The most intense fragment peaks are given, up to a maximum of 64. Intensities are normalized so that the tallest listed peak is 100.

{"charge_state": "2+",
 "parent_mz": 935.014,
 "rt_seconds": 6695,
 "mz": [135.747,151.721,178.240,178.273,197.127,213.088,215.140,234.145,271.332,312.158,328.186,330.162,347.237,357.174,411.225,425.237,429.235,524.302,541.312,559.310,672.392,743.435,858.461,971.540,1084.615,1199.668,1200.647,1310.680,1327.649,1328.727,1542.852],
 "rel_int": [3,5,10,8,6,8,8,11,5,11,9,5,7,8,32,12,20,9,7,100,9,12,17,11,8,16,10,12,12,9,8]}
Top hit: VDLTIQDLLDAIPDISK [confident, 99%]
Modifications: none
Formula: C83H141N19O29
Matched intensity: 70%
Observed mass: 1868.013 Da
Peptide ends: one end was not made by the enzyme
Stretches of unproven order: V1-L3, I5-Q6, P13-I15, S16-K17
Identified fragments:
ion	m/z
LT-H2O internal	197.127
PD internal	213.088
LT internal	215.140
y(2)	234.145
b(3)	328.186
b(4)-H2O	411.225
b(4)	429.235
b(5)-H2O	524.302
y(5)	559.310
y(6)	672.392
y(7)	743.435
y(8)	858.461
y(9)	971.540
y(10)	1084.615
y(11)	1199.668
y(12)-NH3	1310.680

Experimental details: Sample conditions: organism: Saccharomyces cerevisiae. The protease here was trypsin. Method used for fragmentation: HCD.